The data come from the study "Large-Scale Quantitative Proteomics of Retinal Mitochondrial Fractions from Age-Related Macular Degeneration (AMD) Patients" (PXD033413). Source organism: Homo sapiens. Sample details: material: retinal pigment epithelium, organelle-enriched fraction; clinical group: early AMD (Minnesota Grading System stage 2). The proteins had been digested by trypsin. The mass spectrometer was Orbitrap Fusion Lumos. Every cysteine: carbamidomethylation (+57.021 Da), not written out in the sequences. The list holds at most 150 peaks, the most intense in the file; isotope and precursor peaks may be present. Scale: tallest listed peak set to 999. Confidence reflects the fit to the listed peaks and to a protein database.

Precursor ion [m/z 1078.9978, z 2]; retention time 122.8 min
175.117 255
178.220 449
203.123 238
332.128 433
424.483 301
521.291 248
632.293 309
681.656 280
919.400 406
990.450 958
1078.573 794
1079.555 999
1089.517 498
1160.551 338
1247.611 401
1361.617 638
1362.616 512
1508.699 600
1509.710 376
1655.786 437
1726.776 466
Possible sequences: {"EAMVAFFNSAVASAEEEQAR": "near certain, 99%"}
Mods: none
Formula: C92H141N25O33S
Precursor mass error: -1.6 ppm
Bonds covered: 11 of 19
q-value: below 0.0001
Protein match: Golgin subfamily A member 2 (GOLGA2, Q08379)
Residues: 734-753
Species: Homo sapiens
Order not shown by the fragments: E1-M3, N8-S9, S13-E15, E16-A19
Labelled peaks:
175.117 y1
632.293 y5
919.400 y8
990.450 y9
1089.517 y10
1160.551 y11
1361.617 y13
1508.699 y14
1655.786 y15
1726.776 y16
332.128 b3
1362.616 y13 M+1
1509.710 y14 M+1